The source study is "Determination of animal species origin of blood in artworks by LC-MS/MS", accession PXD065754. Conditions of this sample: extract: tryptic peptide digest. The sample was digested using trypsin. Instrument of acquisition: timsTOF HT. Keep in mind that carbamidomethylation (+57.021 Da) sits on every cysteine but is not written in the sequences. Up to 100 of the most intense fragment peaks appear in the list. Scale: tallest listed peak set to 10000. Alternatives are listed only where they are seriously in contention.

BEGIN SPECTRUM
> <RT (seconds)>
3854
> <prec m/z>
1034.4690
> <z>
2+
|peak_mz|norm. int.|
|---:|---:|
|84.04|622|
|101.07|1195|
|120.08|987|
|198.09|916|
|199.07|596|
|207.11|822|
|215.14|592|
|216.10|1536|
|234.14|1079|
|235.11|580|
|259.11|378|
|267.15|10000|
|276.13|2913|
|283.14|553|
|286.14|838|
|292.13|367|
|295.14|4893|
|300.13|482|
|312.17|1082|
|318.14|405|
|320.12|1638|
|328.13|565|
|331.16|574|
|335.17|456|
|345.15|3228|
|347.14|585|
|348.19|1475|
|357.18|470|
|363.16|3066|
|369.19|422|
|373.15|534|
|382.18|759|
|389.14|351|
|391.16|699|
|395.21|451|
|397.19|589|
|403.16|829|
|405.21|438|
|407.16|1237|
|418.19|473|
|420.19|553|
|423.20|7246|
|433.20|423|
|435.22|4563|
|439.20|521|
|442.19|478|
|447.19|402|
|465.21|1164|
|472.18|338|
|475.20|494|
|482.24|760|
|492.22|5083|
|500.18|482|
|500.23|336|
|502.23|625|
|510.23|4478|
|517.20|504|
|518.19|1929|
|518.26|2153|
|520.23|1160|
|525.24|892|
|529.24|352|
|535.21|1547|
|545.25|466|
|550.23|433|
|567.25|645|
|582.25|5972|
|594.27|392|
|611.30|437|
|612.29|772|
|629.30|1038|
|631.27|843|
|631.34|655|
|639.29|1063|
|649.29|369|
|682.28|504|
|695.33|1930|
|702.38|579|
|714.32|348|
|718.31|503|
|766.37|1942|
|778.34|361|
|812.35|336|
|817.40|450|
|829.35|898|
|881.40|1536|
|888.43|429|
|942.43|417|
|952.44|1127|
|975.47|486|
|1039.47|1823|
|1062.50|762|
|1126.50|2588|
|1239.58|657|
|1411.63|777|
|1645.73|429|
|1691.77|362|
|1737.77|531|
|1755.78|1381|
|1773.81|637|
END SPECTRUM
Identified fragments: 234.14 is y2 +SK; 348.19 is y3 +N; 435.22 is y4 +S; 582.25 is y5 +M[+15.9949]; 695.33 is y6 +I; 766.37 is y7 +A; 881.40 is y8 +D; 952.44 is y9 +A; 1039.47 is y10 +S; 520.23 is y10^2; 1126.50 is y11 +S; 1239.58 is y12 +L; 1411.63 is y14 +GD; 1645.73 is y16 +SF; 295.14 is b2 +FF; 423.20 is b3 +Q; 510.23 is b4 +S; 714.32 is b6 +FG; 829.35 is b7 +D; 942.43 is b8 +L; 331.16 is y3-17; 418.19 is y4-17; 518.26 is y5-64; 631.34 is y6-64; 702.38 is y7-64; 817.40 is y8-64; 975.47 is y10-64; 1062.50 is y11-64; 611.30 is y12-18^2; 1755.78 is y17-18; 492.22 is b4-18; 639.29 is b5-18; 267.15 is a2; 395.21 is a3; 482.24 is a4; 198.09 is internal-QS-18; 207.11 is internal-SF-28; 216.10 is internal-QS; 235.11 is internal-SF; 276.13 is internal-FQ; 286.14 is internal-GDL; 292.13 is internal-SFG; 320.12 is internal-FGD; 363.16 is internal-FQS; 407.16 is internal-SFGD; 420.19 is internal-QSFG; 433.20 is internal-FGDL; 447.19 is internal-DAIM[+15.9949]; 84.04 is Imm-Q-17; 101.07 is Imm-Q; 120.08 is Imm-F
Interpretation: FFQSFGDLSSADAIM[+15.9949]SNSK - secure, 99%
Formula: C90H134N22O32S
Precursor mass error: -1.0 ppm
Share of listed intensity explained: 73%
Backbone bonds with an ion: 16 of 18
Measured neutral mass: 2066.923 Da
Residues whose order the peaks leave open: S18-K19